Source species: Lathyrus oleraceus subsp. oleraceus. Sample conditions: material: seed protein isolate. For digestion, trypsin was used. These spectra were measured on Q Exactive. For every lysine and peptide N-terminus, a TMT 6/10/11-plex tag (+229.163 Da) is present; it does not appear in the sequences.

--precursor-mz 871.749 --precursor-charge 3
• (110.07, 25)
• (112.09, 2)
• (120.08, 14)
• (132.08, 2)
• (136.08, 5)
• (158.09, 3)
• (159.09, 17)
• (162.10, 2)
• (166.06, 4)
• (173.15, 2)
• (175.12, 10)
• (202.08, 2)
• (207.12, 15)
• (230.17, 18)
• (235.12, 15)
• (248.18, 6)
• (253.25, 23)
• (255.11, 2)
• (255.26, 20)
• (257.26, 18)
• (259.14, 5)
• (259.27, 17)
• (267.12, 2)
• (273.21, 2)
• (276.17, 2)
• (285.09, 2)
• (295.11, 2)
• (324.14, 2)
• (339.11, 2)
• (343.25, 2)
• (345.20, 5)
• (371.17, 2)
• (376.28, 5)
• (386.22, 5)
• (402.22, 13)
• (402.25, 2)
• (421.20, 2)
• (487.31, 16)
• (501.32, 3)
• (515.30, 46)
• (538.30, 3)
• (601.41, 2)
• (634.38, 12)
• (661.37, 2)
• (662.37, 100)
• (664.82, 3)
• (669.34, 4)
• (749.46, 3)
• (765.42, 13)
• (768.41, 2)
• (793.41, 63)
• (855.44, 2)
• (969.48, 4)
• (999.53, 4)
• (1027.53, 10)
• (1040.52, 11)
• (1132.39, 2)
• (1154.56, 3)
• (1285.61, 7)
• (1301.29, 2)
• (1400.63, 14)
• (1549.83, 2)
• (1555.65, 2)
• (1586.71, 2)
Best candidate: DGIFMPHWN[+0.9840]MNANSVMYVTR
Certainty: very high
Modified residues: deamidation on N9
Theoretical neutral mass: 2612.2177 Da
Intensity explained: 78%
Backbone bonds with an ion: 17 of 19
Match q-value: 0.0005
Organism: Pisum sativum
Fragment annotation:
110.07: H immonium
112.09: R-NH3 immonium
120.08: F immonium
136.08: Y immonium
158.09: y1-NH3
159.09: W immonium
175.12: y1
202.08: internal NS
207.12: internal PH-CO
230.17: whole tag
235.12: internal PH
259.14: y2-NH3
267.12: internal MY-CO
276.17: y2
295.11: internal MY
324.14: internal HW
345.20: b1
402.22: b2
421.20: internal PHW
487.31: a3
515.30: b3
538.30: y4
634.38: a4
662.37: b4
664.82: b9 2+
669.34: y5
765.42: a5
768.41: y6
793.41: b5
855.44: y7
969.48: y8
999.53: a7
1027.53: b7
1040.52: y9
1154.56: y10
1285.61: y11
1400.63: y12
1586.71: y13